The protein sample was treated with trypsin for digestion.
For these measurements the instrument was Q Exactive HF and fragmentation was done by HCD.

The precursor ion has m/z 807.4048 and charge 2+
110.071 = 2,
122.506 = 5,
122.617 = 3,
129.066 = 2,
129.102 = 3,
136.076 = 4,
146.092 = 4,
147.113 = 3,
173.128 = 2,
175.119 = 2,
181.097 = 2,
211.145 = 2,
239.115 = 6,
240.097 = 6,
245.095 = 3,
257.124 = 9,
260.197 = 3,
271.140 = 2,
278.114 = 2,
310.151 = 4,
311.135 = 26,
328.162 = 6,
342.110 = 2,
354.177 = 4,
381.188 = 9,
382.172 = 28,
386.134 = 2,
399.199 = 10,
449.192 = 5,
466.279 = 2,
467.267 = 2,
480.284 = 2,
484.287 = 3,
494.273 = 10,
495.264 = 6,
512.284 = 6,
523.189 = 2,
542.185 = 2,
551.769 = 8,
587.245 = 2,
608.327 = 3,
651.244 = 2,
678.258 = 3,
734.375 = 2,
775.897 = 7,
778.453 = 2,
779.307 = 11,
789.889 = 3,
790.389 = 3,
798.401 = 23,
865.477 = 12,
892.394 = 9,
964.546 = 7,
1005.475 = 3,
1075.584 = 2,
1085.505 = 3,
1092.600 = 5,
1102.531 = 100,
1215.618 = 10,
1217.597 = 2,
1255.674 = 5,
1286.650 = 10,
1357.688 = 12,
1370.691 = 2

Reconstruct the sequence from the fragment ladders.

The precursor's neutral mass is 1612.795 Da, given m/z 807.4048 and charge 2+.

y ions read from the C-terminal end; the starting point is water plus a proton (19.018):
y1 175.119: +156.101 = R
y3 449.192: +274.073 = perhaps C(+57.02) + N (order unknown)
y5 678.258: +229.066 = perhaps D + N (order unknown)
y6 779.307: +101.049 = T
y7 892.394: +113.087 = L/I
y8 1005.475: +113.081 = L/I
y9 1102.531: +97.056 = P
y10 1215.618: +113.087 = L/I
y11 1286.650: +71.032 = A
y12 1357.688: +71.038 = A
From the final y ion to the whole peptide (MH+): 256.11 = a mass that would fit Q + Q

b ladder as read from the N-terminus, with a proton (1.007) as the base:
b2 257.124: +256.117 = a mass that would fit Q + Q
b3 328.162: +71.038 = A
b4 399.199: +71.037 = A
b5 512.284: +113.085 = L/I

Together the steps give {256.117}AALPLLT{229.066}{274.073}R, with each open stretch written as its mass. L is written for L/I.

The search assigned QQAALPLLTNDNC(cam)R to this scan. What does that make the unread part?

256.117: QQ, 256.117 by calculation
229.066: ND, 229.070 by calculation
274.073: NC(cam), 274.074 by calculation
Total: 1612.799 Da calculated, 1612.795 Da from the precursor.

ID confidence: 99%
Annotation: 175.12 y1, 449.19 y3, 678.26 y5, 779.31 y6, 892.39 y7, 1005.48 y8, 1102.53 y9, 551.77 y9 2+, 1215.62 y10, 1286.65 y11, 1357.69 y12, 257.12 b2, 328.16 b3, 399.20 b4, 512.28 b5, 1085.51 y9-NH3, 734.38 y13-H2O 2+, 239.12 b2-H2O, 240.10 b2-NH3, 310.15 b3-H2O, 311.14 b3-NH3, 381.19 b4-H2O, 382.17 b4-NH3, 494.27 b5-H2O, 484.29 a5, 798.40 precursor-H2O 2+, 211.15 LP internal, 271.14 QAA internal